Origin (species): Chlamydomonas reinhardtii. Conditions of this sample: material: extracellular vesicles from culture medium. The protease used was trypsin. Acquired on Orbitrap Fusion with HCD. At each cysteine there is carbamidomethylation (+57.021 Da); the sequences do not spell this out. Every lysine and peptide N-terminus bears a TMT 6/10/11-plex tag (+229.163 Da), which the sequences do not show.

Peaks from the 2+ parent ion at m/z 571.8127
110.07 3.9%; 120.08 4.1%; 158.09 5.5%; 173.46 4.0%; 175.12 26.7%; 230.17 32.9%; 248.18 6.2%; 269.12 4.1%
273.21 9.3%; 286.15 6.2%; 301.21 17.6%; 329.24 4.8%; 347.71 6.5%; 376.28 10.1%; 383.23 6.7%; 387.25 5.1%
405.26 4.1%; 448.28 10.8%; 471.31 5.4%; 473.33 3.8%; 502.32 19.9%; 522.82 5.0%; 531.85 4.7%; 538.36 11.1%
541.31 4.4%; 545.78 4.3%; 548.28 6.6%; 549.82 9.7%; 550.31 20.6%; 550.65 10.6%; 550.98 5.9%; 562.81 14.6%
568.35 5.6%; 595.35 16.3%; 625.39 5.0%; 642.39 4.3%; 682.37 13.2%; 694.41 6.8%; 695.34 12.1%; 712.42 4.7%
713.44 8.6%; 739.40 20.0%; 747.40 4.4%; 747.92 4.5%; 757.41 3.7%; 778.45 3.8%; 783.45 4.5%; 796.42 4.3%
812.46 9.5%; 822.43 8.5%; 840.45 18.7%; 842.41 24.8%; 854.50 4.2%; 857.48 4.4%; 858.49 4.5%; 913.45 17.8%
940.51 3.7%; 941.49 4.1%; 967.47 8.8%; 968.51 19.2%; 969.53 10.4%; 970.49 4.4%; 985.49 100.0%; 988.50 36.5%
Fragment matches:
| m/z | ion |
|---|---|
| 120.08 | imm. F |
| 158.09 | y1-NH3 |
| 175.12 | y1 |
| 230.17 | cleaved tag |
| 273.21 | a1 |
| 286.15 | y2-NH3 |
| 301.21 | b1 |
| 448.28 | b2 |
| 548.28 | y5 |
| 562.81 | p-H2O 2+ |
| 595.35 | b3 |
| 682.37 | b4 |
| 695.34 | y6 |
| 739.40 | b5 |
| 822.43 | b6-H2O |
| 840.45 | b6 |
| 842.41 | y7 |
| 940.51 | a7 |
| 968.51 | b7 |
Candidate peptides:
* AFFSGTQR: 99%
Precursor mass error: +2.2 ppm
Share of listed intensity explained: 39%
Cleavages seen: 7 of 7
Residues the ladder does not order: none